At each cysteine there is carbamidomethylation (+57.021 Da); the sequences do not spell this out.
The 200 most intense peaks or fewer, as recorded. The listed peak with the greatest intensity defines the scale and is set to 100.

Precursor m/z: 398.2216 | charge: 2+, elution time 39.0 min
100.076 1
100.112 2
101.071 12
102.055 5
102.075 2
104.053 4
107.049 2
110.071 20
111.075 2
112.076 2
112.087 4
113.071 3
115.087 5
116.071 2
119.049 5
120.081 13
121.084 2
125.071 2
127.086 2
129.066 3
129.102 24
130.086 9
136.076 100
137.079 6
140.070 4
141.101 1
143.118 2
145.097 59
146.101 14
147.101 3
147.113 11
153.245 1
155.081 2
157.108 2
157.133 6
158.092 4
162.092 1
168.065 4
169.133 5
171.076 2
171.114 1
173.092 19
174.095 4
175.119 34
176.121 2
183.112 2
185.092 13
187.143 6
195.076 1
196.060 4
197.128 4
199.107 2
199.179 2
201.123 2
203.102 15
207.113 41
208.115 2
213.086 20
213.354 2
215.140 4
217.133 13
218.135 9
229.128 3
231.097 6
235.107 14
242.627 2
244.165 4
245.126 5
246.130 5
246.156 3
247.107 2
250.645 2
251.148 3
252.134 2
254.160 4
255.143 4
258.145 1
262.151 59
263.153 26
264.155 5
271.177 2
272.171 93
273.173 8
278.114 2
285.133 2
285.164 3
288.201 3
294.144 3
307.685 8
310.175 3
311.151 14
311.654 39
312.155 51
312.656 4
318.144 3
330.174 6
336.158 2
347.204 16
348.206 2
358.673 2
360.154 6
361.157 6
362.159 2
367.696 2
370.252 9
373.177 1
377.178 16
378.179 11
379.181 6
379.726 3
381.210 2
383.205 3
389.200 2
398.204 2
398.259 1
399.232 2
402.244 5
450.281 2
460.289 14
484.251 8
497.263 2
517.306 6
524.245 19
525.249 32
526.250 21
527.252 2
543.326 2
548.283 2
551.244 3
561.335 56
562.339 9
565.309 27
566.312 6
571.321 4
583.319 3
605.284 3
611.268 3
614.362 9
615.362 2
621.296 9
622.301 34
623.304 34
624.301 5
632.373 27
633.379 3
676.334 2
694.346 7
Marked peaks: y(1) +R (175.12) | y(2) +A (246.16) | y(3) +T (347.20) | y(4) +L (460.29) | y(5) +T (561.34) | y(6) +A (632.37) | b(2) +YA (235.11) | b(3) +T (336.16) | y(1)-18 (157.11) | y(1)-17 (158.09) | y(2)-17 (229.13) | y(3)-17 (330.17) | y(5)-18 (543.33) | y(6)-18 (614.36) | y(6)-18(2+) (307.69) | b(3)-18 (318.14) | a(2) (207.11) | R-17 immonium (112.09) | Y immonium (136.08) | Y immonium M+1 (137.08) | y(1) M+1 (176.12) | a(2) M+1 (208.12) | y(3) M+1 (348.21) | y(5) M+1 (562.34) | y(6)-18 M+1 (615.36) | y(6) M+1 (633.38)
Assignment: YATLTAR (prob. 0.99)
Modified residues: none
Formula: C35H58N10O11
Calculated monoisotopic mass: 794.4287 Da
Bond coverage: 6 of 6
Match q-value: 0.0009
Protein's organism: Mus musculus
Measured neutral mass: 794.429 Da
Residues the ladder does not order: none

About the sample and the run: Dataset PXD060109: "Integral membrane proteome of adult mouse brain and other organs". Organism(s): Mus musculus. Conditions of this sample: genotype: wild type; material: skeletal muscle; extract: integral membrane fraction (carbonate-extracted); time: adult. Digestion of the proteins employed trypsin.